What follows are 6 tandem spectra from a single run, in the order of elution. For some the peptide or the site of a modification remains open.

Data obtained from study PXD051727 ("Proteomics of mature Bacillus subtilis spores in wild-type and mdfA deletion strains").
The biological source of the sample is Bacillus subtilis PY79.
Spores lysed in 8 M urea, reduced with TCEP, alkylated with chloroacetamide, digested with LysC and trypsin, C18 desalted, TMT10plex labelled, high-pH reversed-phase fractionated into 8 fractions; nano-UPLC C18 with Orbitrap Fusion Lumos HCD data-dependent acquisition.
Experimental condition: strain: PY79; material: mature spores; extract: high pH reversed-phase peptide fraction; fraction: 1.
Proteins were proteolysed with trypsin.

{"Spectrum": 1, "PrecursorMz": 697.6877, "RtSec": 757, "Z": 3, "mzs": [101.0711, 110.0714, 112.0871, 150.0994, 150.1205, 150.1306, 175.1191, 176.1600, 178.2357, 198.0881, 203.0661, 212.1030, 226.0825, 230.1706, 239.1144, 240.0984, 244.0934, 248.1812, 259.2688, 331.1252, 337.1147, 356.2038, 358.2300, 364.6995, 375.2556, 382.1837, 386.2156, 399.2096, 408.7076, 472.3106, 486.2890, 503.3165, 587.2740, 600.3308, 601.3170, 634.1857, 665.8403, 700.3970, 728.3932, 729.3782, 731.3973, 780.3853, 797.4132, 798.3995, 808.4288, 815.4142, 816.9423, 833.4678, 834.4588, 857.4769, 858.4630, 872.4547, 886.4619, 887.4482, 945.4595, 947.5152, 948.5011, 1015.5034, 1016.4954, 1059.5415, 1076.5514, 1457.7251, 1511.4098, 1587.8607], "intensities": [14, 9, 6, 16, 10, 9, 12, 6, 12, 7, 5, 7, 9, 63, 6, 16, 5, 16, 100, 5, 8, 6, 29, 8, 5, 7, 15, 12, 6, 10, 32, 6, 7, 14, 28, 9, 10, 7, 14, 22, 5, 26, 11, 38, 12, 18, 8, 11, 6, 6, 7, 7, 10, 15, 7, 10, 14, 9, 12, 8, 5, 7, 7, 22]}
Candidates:
1. (tmt)-QQNQSAEQN(deam)K(tmt)QQNS (0.85)
2. (tmt)-QQNQSAEQ(deam)NK(tmt)QQNS (0.10)
Same sequence; the site is what is uncertain.
PTMs: a TMT 6/10/11-plex tag on the N-terminus, deamidation on N9 and a TMT 6/10/11-plex tag on K10 | Neutral mass: 2090.041 Da | Order not shown by the fragments: Q12-S14
Labelled peaks (first sequence):
101.0711 imm Q
203.0661 y2-NH3+
230.1706 tag ion
331.1252 y3-NH3+
358.2300 b1+
486.2890 b2+
600.3308 b3+
700.3970 a4+
728.3932 b4+
797.4132 b5-H2O+
798.3995 b5-NH3+
808.4288 b10++
815.4142 b5+
833.4678 y5+
858.4630 a6+
872.4547 b11++
886.4619 b6+
948.5011 y6+
1015.5034 b7+
1059.5415 y7-NH3+
1076.5514 y7+

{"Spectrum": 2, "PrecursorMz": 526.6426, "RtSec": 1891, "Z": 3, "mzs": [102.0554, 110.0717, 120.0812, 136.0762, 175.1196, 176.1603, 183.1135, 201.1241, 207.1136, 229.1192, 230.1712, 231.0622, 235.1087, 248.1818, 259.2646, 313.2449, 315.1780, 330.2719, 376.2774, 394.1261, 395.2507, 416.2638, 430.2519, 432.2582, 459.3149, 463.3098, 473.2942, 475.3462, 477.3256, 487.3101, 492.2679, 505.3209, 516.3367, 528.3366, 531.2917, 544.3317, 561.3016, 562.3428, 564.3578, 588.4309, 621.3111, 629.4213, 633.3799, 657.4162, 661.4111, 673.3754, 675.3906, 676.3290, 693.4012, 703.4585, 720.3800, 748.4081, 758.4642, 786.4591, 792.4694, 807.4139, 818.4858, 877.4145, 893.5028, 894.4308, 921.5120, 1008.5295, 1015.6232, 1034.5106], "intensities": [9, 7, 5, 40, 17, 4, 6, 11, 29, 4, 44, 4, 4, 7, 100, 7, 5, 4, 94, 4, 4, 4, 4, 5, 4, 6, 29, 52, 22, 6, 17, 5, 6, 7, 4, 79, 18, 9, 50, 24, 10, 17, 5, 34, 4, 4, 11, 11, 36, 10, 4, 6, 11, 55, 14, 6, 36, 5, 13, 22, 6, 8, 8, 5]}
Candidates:
1. K(tmt)DAIEVESTK(tmt) (0.85)
2. (tmt)-KDAIEVESTK(tmt) (0.10)
Same sequence; the site is what is uncertain.
PTMs: a TMT 6/10/11-plex tag on K1 and a TMT 6/10/11-plex tag on K10 | Species: Bacillus subtilis | Neutral mass: 1576.906 Da | Order not shown by the fragments: K1-D2
Labelled peaks (first sequence):
102.0554 imm E
201.1241 int EV-CO
229.1192 int EV
230.1712 tag ion
330.2719 a1+
376.2774 y1+
459.3149 y2-H2O+
473.2942 b2+
477.3256 y2+
516.3367 a3+
544.3317 b3+
564.3578 y3+
629.4213 a4+
657.4162 b4+
675.3906 y4-H2O+
693.4012 y4+
758.4642 a5+
786.4591 b5+
792.4694 y5+
921.5120 y6+

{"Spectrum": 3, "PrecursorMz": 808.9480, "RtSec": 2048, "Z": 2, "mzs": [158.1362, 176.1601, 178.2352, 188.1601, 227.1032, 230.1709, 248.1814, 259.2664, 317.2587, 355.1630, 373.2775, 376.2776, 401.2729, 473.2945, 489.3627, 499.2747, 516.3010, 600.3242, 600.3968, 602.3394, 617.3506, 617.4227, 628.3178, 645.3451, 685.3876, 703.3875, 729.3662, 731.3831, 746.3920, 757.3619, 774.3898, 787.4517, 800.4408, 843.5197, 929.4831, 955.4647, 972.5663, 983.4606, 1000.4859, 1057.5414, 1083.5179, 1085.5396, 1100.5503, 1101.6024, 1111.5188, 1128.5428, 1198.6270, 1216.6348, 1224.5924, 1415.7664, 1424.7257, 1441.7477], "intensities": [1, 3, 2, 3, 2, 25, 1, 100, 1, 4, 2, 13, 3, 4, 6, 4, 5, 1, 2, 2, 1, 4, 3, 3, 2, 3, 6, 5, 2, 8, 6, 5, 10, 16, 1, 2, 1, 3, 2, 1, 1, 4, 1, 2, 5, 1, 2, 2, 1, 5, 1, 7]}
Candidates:
1. (tmt)-EGDLEPEQLK(tmt) at M+1 (0.80)
Neutral mass: 1615.881 Da (M+1 peak)
Labelled peaks:
230.1709 tag ion
376.2776 y1+
489.3627 y2+
600.3968 y3-NH3+
617.4227 y3+
843.5197 y5+
972.5663 y6+

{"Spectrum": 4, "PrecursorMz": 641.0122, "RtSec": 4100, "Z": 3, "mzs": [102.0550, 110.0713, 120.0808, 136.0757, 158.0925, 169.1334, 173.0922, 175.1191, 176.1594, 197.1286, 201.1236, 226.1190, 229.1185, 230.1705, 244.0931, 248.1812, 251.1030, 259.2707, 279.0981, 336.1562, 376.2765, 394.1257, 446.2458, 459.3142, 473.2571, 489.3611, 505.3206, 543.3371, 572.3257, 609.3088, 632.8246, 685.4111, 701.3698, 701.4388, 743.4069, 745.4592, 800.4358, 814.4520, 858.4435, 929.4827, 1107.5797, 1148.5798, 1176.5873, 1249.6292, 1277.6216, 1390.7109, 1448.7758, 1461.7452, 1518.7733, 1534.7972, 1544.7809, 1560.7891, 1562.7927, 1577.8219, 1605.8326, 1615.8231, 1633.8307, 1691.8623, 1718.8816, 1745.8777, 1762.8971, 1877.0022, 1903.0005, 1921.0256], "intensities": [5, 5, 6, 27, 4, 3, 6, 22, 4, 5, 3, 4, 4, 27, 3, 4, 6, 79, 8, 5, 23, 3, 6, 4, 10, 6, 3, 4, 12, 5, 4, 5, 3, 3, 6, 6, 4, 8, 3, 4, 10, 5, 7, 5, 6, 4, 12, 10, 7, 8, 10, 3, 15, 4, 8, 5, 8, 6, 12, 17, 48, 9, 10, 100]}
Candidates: not identified
Neutral mass: 1920.015 Da

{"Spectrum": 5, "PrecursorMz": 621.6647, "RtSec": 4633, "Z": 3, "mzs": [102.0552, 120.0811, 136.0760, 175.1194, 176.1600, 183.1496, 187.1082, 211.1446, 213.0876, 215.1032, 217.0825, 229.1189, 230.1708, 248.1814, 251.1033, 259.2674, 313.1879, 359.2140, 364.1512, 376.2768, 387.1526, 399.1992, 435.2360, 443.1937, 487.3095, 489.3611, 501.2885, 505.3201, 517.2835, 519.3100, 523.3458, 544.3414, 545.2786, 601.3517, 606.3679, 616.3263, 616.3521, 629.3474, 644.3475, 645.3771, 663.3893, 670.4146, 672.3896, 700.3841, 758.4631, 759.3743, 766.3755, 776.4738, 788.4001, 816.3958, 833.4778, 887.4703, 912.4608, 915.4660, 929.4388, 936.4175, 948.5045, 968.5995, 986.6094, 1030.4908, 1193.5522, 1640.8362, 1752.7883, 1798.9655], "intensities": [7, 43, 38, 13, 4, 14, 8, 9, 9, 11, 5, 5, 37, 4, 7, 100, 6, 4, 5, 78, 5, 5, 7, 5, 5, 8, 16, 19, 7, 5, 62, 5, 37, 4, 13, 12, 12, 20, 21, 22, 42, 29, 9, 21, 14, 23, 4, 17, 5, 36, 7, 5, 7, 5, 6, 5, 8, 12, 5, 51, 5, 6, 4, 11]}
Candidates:
1. (tmt)-EGEVN(deam)GVDYFFK(tmt) (0.90)
PTMs: a TMT 6/10/11-plex tag on the N-terminus, deamidation on N5 and a TMT 6/10/11-plex tag on K12 | Species: Bacillus subtilis | Neutral mass: 1861.972 Da | Order not shown by the fragments: G2-E3
Labelled peaks:
102.0552 imm E
120.0811 imm F
136.0760 imm Y
187.1082 int VN(deam)-CO
215.1032 int VN(deam)
229.1189 int EV
230.1708 tag ion
359.2140 b1+
376.2768 y1+
387.1526 int N(deam)GVD
517.2835 a3+
523.3458 y2+
545.2786 b3+
616.3521 a4+
644.3475 b4+
670.4146 y3+
759.3743 b5+
788.4001 a6+
816.3958 b6+
833.4778 y4+
887.4703 a7+
915.4660 b7+
948.5045 y5+
1030.4908 b8+
1193.5522 b9+

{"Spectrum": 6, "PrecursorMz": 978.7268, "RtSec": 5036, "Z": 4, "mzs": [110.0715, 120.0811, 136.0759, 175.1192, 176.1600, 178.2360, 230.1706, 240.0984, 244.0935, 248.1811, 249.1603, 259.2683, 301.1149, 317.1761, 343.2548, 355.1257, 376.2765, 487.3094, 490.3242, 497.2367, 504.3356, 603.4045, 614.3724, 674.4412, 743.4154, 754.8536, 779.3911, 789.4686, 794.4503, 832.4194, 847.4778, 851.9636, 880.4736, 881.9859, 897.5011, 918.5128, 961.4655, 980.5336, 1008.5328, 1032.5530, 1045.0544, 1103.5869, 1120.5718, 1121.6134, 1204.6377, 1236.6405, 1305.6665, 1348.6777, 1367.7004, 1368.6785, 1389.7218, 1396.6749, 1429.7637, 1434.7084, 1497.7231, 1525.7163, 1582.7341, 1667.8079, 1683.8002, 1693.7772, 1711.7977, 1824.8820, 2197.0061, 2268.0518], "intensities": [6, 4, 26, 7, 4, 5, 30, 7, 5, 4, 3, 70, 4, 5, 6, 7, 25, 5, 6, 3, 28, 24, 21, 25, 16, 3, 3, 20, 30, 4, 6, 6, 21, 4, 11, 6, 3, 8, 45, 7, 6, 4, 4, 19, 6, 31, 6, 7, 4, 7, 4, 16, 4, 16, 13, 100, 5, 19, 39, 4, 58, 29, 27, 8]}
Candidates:
1. (tmt)-GIVDEHQIDC(cam)EWIEQDAYLYTANEN(deam)AVQK(tmt) at M+1 (0.90)
PTMs: a TMT 6/10/11-plex tag on the N-terminus, carbamidomethylation on C10, deamidation on N25 and a TMT 6/10/11-plex tag on K29 | Species: Bacillus subtilis | Neutral mass: 3910.878 Da (M+1 peak) | Order not shown by the fragments: G1-D4, E14-D16, Y18-L19
Labelled peaks:
110.0715 imm H
136.0759 imm Y
230.1706 tag ion
244.0935 int QD
376.2765 y1+
487.3094 y2-NH3+
504.3356 y2+
603.4045 y3+
614.3724 b4+
674.4412 y4+
743.4154 b5+
754.8536 b11-NH3++
789.4686 y5+
880.4736 b6+
918.5128 y6+
980.5336 a7+
1008.5328 b7+
1032.5530 y7+
1103.5869 y8+
1121.6134 b8+
1204.6377 y9+
1236.6405 b9+
1367.7004 y10+
1368.6785 a10+
1396.6749 b10+
1497.7231 a11+
1525.7163 b11+
1683.8002 a12+
1693.7772 b12-H2O+
1711.7977 b12+
1824.8820 b13+
2197.0061 b16+
2268.0518 b17+